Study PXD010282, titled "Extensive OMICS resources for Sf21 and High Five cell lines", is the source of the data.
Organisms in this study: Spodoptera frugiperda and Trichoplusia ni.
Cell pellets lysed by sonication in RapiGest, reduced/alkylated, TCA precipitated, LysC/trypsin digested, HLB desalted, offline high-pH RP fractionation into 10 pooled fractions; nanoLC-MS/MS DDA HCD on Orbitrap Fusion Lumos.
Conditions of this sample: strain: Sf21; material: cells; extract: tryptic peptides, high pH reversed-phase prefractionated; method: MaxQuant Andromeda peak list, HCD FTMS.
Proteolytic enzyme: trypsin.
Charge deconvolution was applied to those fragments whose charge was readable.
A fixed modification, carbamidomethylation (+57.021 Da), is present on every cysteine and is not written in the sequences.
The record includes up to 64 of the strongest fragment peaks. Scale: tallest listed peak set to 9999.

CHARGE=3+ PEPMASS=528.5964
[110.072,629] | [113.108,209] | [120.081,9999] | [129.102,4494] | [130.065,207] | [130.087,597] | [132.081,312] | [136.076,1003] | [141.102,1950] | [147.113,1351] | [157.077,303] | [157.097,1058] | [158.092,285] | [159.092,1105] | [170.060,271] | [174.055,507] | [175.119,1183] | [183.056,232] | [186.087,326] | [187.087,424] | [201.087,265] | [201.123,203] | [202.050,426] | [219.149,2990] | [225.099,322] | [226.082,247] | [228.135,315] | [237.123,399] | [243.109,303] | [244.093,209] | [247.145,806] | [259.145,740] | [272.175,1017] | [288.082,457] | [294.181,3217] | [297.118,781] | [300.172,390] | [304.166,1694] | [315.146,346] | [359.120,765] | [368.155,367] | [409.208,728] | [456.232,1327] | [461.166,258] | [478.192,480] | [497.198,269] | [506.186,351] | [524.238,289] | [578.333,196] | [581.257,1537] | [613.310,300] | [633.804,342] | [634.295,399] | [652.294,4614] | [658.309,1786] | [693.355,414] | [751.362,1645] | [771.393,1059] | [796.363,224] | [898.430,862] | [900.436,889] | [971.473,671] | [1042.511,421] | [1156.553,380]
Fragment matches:
* 110.072 = imm. H
* 158.092 = y1-NH3
* 159.092 = imm. W
* 175.119 = y1
* 272.175 = a2
* 300.172 = b2
* 456.232 = y4
* 613.310 = b5
* 633.804 = y12-H2O 2+
* 634.295 = y12-NH3 2+
* 658.309 = y6
* 771.393 = y7
* 796.363 = b7-NH3
* 900.436 = y8
* 971.473 = y9
* 1042.511 = y10
* 1156.553 = y11
Best hit: IWQNAAELMAGSHR 98%
Mods: none
Theoretical neutral mass: 1582.7674 Da
Explained intensity: 20%
Bond coverage: 9 of 13
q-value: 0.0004
From protein: Multifunctional fusion protein (LOC118262586, A0A9R0EFD5)
Location: 128-141
Taxon: Spodoptera frugiperda
Neutral mass: 1582.767 Da
Order taken from the database: I1-W2, M9-A10, G11-H13